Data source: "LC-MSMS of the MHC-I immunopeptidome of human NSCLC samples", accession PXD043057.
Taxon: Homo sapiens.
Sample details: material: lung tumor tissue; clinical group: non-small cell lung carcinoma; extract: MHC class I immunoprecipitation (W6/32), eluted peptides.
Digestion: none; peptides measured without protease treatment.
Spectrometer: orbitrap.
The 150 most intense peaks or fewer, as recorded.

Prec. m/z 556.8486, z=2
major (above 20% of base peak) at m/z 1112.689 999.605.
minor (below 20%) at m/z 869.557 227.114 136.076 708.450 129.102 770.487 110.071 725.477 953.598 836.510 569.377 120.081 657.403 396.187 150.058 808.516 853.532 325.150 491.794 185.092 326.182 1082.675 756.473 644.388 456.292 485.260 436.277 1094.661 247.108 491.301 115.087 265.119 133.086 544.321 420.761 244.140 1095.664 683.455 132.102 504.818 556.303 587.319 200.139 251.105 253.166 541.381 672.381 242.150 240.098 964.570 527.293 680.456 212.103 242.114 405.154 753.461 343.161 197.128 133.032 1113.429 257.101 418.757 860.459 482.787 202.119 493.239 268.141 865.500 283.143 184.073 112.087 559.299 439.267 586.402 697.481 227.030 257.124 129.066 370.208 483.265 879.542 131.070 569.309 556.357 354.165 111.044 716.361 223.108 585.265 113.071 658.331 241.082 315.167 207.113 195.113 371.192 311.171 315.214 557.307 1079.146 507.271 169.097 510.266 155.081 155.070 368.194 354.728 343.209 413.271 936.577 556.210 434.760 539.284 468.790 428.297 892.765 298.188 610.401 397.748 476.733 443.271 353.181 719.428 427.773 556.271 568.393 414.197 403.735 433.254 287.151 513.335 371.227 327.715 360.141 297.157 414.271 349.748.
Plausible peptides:
  SRVLLRQQL (0.99)
Chemical formula: C48H89N17O13 | Precursor error: +0.1 ppm | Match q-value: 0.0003 | Protein: Transcription factor E3 (TFE3, P19532) | Location: 112-120 | Species: Homo sapiens | Residues whose order the peaks leave open: none
Identified fragments:
1112.689	prec
869.557	y7
227.114	b2-NH3
708.450	b6-NH3
770.487	y6
725.477	b6
836.510	b7-NH3
569.377	b5
657.403	y5
853.532	b7
326.182	b3-NH3
456.292	b4
491.301	b8^2
544.321	y4
244.140	b2
132.102	y1
504.818	y8-NH3^2
541.381	a5
242.150	y2-H2O
964.570	b8-NH3
527.293	y4-NH3
753.461	y6-NH3
418.757	b7-NH3^2
482.787	b8-NH3^2
112.087	imm R-NH3
439.267	b4-NH3
697.481	a6
370.208	y3-H2O
371.192	y3-NH3
315.214	a3
354.728	b6-NH3^2
343.209	b3
428.297	a4
513.335	y8^2